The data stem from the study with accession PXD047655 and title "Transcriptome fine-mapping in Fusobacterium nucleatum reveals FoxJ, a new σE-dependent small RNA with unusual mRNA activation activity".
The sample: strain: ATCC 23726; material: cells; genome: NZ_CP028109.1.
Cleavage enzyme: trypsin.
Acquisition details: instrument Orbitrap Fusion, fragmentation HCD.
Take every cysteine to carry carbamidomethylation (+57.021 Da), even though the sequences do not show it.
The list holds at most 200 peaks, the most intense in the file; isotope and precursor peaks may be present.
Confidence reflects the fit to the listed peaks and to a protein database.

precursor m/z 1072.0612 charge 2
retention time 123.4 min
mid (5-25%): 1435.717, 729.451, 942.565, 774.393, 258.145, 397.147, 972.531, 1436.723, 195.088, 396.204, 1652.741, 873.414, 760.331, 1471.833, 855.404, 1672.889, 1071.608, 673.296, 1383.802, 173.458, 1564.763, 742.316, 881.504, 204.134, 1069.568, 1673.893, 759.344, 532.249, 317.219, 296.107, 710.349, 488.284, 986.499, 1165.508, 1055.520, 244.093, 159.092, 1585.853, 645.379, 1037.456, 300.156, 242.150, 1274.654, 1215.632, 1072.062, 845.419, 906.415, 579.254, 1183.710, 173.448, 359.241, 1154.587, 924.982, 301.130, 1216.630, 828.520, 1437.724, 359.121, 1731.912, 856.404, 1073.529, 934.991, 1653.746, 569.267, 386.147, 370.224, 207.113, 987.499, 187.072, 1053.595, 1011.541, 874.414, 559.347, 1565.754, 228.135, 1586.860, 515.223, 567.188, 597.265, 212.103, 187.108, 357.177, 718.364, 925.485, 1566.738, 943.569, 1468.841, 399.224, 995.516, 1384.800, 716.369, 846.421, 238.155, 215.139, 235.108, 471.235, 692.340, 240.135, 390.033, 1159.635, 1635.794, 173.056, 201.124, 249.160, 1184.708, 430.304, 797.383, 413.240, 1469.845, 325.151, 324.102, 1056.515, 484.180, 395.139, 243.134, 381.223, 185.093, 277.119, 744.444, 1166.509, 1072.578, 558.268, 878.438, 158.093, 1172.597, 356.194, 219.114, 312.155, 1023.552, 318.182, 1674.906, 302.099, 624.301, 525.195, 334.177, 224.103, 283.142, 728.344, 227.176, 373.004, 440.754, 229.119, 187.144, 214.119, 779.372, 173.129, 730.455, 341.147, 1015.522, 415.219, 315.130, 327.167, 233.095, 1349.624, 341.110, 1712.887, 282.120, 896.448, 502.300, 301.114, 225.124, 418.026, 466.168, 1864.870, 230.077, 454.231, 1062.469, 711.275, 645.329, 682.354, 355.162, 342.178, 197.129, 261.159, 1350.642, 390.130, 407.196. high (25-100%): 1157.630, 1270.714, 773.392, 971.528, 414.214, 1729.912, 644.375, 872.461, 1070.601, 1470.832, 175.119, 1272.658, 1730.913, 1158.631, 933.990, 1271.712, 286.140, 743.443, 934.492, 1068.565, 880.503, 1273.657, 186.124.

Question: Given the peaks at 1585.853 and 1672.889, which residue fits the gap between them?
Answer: The peaks are 87.036 apart, matching serine (S) with residue mass 87.032.

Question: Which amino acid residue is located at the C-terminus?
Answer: The residue is arginine (R).

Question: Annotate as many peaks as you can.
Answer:
175.119,y1
532.249,y4
645.329,y5
716.369,y6
773.392,y7
872.461,y8
971.528,y9
1157.630,y11
1270.714,y12
1383.802,y13
1470.832,y14
1585.853,y15
1672.889,y16
1729.912,y17
933.990,y18^2+
1015.522,y19^2+
414.214,b3
471.235,b4
558.268,b5
673.296,b6
760.331,b7
873.414,b8
986.499,b9
1172.597,b11
158.093,y1-NH3
515.223,y4-NH3
1712.887,y17-NH3
924.982,y18-H2O^2+
396.204,b3-H2O
742.316,b7-H2O
855.404,b8-H2O
1055.520,b10-H2O
1154.587,b11-H2O
249.160,a2
845.419,a8
1072.062,precursor^2+
173.129,SL-CO internal
187.108,SV internal
195.088,HG internal
201.124,SL internal
227.176,LL internal
228.135,IN internal
242.150,GAI internal
244.093,NE internal
282.120,HGS internal
301.130,YH internal
342.178,INN internal
356.194,GAIN internal
397.147,HGSD internal
415.219,b3 13C
774.393,y7 13C
846.421,a8 13C
856.404,b8-H2O 13C
874.414,b8 13C
925.485,y18-H2O^2+ 13C
934.492,y18^2+ 13C
934.991,y18^2+ 13C2
972.531,y9 13C
987.499,b9 13C
1056.515,b10-H2O 13C
1158.631,y11 13C
1159.635,y11 13C2
1271.712,y12 13C
1384.800,y13 13C
1471.833,y14 13C
1586.860,y15 13C
1673.893,y16 13C
1674.906,y16 13C2
1730.913,y17 13C
1731.912,y17 13C2

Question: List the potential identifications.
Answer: LYHGSDSLLSVVVGAINNER (confidence 99%)

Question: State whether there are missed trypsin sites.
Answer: Zero missed sites.

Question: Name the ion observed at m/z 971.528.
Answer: For m/z 971.528, the assignment is y9: the last 9 residues (VVGAINNER), charge 1+.